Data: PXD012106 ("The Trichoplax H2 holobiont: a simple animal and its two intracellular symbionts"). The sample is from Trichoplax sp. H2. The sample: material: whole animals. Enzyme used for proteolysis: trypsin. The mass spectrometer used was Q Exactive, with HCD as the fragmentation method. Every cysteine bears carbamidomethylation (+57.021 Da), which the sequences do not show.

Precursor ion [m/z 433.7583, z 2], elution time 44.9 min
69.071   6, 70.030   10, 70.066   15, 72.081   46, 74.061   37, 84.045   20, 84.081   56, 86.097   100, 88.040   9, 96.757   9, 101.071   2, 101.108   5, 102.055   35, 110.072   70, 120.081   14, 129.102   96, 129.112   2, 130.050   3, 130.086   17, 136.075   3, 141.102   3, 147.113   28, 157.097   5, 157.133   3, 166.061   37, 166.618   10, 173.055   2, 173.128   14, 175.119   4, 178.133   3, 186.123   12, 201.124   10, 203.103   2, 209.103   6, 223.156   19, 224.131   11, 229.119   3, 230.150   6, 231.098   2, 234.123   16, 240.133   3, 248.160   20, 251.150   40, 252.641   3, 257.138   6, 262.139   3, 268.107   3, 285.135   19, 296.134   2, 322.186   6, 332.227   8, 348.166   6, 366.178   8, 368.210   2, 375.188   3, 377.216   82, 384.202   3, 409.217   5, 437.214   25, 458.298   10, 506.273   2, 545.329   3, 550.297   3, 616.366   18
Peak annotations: 147.113 is y1; 248.160 is y2; 458.298 is y4; 545.329 is y5; 616.366 is y6; 377.216 is y7++; 251.150 is b2; 322.186 is b3; 409.217 is b4; 506.273 is b5; 129.102 is y1-H2O; 130.086 is y1-NH3; 230.150 is y2-H2O; 368.210 is y7-H2O++; 223.156 is a2; 209.103 is internal HA; 296.134 is internal HAS; 70.066 is imm P; 74.061 is imm T; 84.081 is imm K-NH3; 86.097 is imm L/I; 101.108 is imm K; 110.072 is imm H
Shortlist:
- IHASPITK: 99%
Formula: C39H67N11O11
Calculated mass: 865.5022 Da
Precursor error: -0.1 ppm
Bonds covered: 7 of 7
Protein: AAA+ ATPase domain-containing protein (TRIADDRAFT_63181, B3RLH5)
Observed mass: 865.502 Da